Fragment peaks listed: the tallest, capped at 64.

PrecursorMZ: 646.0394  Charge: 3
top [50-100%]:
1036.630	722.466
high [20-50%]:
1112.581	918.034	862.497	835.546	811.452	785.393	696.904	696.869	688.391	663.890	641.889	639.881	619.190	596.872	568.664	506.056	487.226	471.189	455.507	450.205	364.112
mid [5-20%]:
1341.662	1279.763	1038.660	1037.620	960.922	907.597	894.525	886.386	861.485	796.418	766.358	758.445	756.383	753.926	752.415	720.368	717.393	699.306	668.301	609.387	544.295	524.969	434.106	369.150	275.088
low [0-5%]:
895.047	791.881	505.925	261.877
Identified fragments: 609.387 y_5, 722.466 y_6 +I, 835.546 y_7 +L, 639.881 y_12^2+, 696.904 y_13^2+ +N, 811.452 y_15^2+ +TQ, 688.391 y_13-NH3^2+, 752.415 y_14-NH3^2+
What it could be:
* TLVTQNSGVEALIHAILR picked at isotope +1, medium, 75%
* TLVTQ[Deamidated]NSGVEALIHAILR, very low, 5%
* something unlisted, very low, 20%
The extra dalton could be deamidation or an isotope peak.

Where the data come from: The protease used was trypsin. MS used: Q Exactive.